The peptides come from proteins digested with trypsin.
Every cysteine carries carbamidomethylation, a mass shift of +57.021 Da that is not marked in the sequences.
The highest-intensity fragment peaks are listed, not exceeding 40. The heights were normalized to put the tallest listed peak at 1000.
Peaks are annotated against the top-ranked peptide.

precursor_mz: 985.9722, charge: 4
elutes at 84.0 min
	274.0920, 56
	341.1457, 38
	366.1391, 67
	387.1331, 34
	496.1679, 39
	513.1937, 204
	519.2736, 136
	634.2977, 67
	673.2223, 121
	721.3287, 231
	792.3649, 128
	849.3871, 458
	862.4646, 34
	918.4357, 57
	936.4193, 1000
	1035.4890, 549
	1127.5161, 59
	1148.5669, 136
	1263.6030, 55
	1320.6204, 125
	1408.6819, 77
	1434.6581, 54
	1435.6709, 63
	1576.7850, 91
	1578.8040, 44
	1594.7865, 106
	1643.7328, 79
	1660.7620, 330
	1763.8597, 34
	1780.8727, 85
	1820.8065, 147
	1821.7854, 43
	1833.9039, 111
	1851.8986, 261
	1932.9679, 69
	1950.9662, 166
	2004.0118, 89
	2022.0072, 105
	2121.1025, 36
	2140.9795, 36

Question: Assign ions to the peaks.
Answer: 519.2736 [y4]; 634.2977 [y5]; 721.3287 [y6]; 792.3649 [y7]; 849.3871 [y8]; 936.4193 [y9]; 1035.4890 [y10]; 1148.5669 [y11]; 1263.6030 [y12]; 1320.6204 [y13]; 1434.6581 [y14]; 1660.7620 [y16]; 1820.8065 [y17]; 1127.5161 [b10]; 1408.6819 [b13]; 1594.7865 [b15]; 1780.8727 [b16]; 1851.8986 [b17]; 1950.9662 [b18]; 2022.0072 [b19]; 2121.1025 [b20]; 1643.7328 [y16-NH3]; 1576.7850 [b15-H2O]; 1763.8597 [b16-NH3]; 1833.9039 [b17-H2O]; 1932.9679 [b18-H2O]; 2004.0118 [b19-H2O]; 341.1457 [internal PEN]; 387.1331 [internal CPE]; 513.1937 [internal PENGD]; 1435.6709 [y14 13C]

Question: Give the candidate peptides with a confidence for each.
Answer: GSECIQTITHPAISVWAVAVCPENGDIVSGASDNMVR - high

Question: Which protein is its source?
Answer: Uncharacterized protein (SMACR_01567, A0A8S9A1I9), residues 274 to 310.

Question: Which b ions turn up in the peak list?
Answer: b10, b13, b15, b16, b17, b18, b19 and b20.

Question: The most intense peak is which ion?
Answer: m/z 936.4193 is due to y9, that is, the last 9 residues (SGASDNMVR), charge 1+.